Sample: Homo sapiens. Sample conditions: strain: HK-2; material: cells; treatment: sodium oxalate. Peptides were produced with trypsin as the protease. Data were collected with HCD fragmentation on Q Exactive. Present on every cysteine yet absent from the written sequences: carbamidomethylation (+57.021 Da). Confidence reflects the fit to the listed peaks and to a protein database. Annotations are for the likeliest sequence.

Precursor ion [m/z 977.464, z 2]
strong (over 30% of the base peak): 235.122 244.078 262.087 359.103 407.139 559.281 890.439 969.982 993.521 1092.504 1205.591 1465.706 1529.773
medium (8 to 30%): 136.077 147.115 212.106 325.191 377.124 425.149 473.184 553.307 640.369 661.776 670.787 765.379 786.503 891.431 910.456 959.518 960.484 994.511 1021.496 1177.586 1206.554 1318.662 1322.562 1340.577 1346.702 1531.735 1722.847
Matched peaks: 136.077 = immonium Y, 147.115 = y1, 244.078 = b2-H2O, 262.087 = b2, 325.191 = int(PNL), 407.139 = b3-H2O, 425.149 = b3, 553.307 = int(PNLLD), 559.281 = y5, 765.379 = y14²⁺, 890.439 = y8, 1092.504 = y10, 1205.591 = y11, 1318.662 = y12, 1529.773 = y14
Interpretation: CTYPNLLDSPSFPEDAK
Reliability: 0.99
Mods: only the fixed ones | Formula: C86H128N20O30S | Calculated mass: 1952.8826 Da | Bonds covered: 8 of 16 | Source protein: Alanine aminotransferase 2 (GPT2, Q8TD30) | Organism: Homo sapiens | Specificity: one end was not made by the enzyme